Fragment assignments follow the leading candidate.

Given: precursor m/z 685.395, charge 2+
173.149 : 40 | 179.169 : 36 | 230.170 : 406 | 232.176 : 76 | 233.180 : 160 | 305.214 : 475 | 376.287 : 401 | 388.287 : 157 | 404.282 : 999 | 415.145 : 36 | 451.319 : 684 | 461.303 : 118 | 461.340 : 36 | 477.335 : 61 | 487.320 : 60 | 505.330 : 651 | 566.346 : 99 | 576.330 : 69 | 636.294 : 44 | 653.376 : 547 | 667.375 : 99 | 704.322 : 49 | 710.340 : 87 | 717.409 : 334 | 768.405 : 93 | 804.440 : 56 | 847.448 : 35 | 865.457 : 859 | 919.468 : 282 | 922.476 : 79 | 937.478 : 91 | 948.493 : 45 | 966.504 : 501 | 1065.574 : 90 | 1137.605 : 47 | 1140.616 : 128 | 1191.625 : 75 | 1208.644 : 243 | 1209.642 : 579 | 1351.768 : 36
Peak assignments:
y1 +K[+304.2071]: 451.319
y2 +D: 566.346
y3 +S: 653.376
y4 +D: 768.405
y5 +P: 865.457
y6 +T: 966.504
b1 +[+304.2071]-V: 404.282
b2 +T: 505.330
b4 +PD: 717.409
b5 +S: 804.440
b6 +D: 919.468
y5-H2O: 847.448
y6-H2O: 948.493
b2-H2O: 487.320
a1: 376.287
a2: 477.335
int PDSD: 415.145
tag ion: 305.214
Proposed peptide: [+304.2071]-VTPDSDK[+304.2071] (99%)
Modified residues: a TMTpro tag on the N-terminus and a TMTpro tag on K7
Formula: C47[13C]14H102N10[15N]4O20
Explained intensity: 69%
Bonds covered: 6 of 6
Source protein: Filamin-B (Flnb, Q80X90)
Position in protein: 305-311

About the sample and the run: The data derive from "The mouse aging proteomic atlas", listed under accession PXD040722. Species sampled: Mus musculus. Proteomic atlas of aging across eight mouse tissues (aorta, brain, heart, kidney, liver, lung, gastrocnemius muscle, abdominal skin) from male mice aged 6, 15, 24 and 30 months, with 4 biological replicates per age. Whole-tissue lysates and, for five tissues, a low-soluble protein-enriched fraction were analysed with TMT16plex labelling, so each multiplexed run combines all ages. Sample details: strain: C57BL/6J; genotype: wild type; mixed in run: ages 6, 15, 24 and 30 months. The digest was prepared with trypsin. Instrument used: Orbitrap Fusion Lumos.